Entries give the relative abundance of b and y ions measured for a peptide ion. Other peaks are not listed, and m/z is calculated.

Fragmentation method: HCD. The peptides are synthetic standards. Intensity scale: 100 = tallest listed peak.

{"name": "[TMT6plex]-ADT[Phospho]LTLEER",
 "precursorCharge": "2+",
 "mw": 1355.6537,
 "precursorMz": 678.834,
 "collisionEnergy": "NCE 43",
 "data": [[175.119,100.0,"y1"],[301.207,27.0,"b1"],[304.162,92.0,"y2"],[416.234,54.0,"b2"],[433.204,8.0,"y3"],[546.288,9.0,"y4"],[647.336,11.0,"y5"],[760.420,15.0,"y6"],[924.464,1.0,"b6"]]}

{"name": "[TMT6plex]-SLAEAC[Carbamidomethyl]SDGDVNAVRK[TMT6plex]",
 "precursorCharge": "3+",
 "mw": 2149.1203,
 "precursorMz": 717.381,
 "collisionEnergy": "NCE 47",
 "data": [[266.692,2.0,"y2(2+)"],[316.226,3.0,"y3(2+)"],[317.202,100.0,"b1"],[351.745,6.0,"y4(2+)"],[376.276,68.0,"y1"],[408.766,5.0,"y5(2+)"],[430.286,66.0,"b2"],[458.301,41.0,"y6(2+)"],[501.323,56.0,"b3"],[532.377,4.0,"y2"],[544.325,13.0,"y8(2+)"],[630.366,70.0,"b4"],[701.403,29.0,"b5"],[760.888,1.0,"y12(2+)"],[816.525,3.0,"y5"],[825.409,1.0,"y13(2+)"],[861.434,7.0,"b6"],[915.594,10.0,"y6"],[1063.493,4.0,"b8"],[1087.642,9.0,"y8"],[1202.669,2.0,"y9"],[1235.541,6.0,"b10"],[1289.701,2.0,"y10"],[1449.732,2.0,"y11"],[1520.769,1.0,"y12"]]}

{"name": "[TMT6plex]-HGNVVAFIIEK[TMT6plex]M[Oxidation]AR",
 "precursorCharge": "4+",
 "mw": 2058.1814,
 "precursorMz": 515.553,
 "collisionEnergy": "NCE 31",
 "data": [[175.119,4.0,"y1"],[269.650,51.0,"b3(2+)"],[319.185,60.0,"b4(2+)"],[367.229,3.0,"b1"],[368.719,13.0,"b5(2+)"],[369.225,6.0,"y7(3+)"],[375.728,4.0,"y4(2+)"],[404.237,10.0,"b6(2+)"],[424.251,3.0,"b2"],[440.250,8.0,"y5(2+)"],[477.772,1.0,"b7(2+)"],[496.792,27.0,"y6(2+)"],[538.294,36.0,"b3"],[553.334,25.0,"y7(2+)"],[626.868,43.0,"y8(2+)"],[637.362,41.0,"b4"],[655.377,1.0,"b10(2+)"],[662.386,100.0,"y9(2+)"],[711.921,27.0,"y10(2+)"],[736.430,7.0,"b5"],[761.455,2.0,"y11(2+)"],[807.467,7.0,"b6"],[954.536,2.0,"b7"],[1105.660,1.0,"y7"]]}

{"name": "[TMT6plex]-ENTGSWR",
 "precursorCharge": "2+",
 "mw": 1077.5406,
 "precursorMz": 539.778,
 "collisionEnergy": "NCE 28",
 "data": [[175.119,71.0,"y1"],[359.213,15.0,"b1"],[361.198,5.0,"y2"],[448.230,3.0,"y3"],[473.256,13.0,"b2"],[505.252,9.0,"y4"],[574.303,10.0,"b3"],[606.299,8.0,"y5"],[631.325,28.0,"b4"],[718.357,100.0,"b5"],[720.342,28.0,"y6"],[904.436,33.0,"b6"]]}